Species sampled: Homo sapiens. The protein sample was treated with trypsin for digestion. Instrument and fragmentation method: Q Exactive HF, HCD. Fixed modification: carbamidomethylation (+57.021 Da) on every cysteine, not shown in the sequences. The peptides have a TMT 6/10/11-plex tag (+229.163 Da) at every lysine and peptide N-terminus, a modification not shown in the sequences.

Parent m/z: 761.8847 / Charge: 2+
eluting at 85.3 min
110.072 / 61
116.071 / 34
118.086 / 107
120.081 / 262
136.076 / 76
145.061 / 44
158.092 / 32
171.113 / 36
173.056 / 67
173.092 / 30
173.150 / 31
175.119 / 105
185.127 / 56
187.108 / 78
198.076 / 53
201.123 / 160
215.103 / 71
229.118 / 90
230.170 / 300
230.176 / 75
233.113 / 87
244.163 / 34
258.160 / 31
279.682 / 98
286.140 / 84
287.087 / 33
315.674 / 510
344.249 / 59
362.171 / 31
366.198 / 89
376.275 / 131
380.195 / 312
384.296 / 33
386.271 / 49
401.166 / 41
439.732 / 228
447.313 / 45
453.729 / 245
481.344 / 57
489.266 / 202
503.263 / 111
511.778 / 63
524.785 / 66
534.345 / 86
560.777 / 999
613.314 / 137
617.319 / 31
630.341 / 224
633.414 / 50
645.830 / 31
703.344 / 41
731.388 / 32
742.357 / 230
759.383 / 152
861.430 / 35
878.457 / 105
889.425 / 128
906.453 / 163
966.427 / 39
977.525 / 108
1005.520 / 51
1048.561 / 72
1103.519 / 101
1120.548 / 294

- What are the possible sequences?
  REDEFVDLGDV
Estimated probability: 99%
Not ruled out: none

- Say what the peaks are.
  y1+ 118.086; imm. F 120.081; internal GD-CO 145.061; internal LG 171.113; internal GD 173.056; internal DL-CO 201.123; y2-H2O+ 215.103; internal DL 229.118; whole tag 230.170; y2+ 233.113; internal DLG 286.140; internal FVD 362.171; b1+ 386.271; internal DLGD 401.166; b5++ 453.729; b6++ 503.263; b7++ 560.777; b3-NH3+ 613.314; y6+ 617.319; b3+ 630.341; b9++ 645.830; b10++ 703.344; a4+ 731.388; b4-NH3+ 742.357; b4+ 759.383; a5+ 878.457; b5-NH3+ 889.425; b5+ 906.453; a6+ 977.525; b6+ 1005.520; b7-NH3+ 1103.519; b7+ 1120.548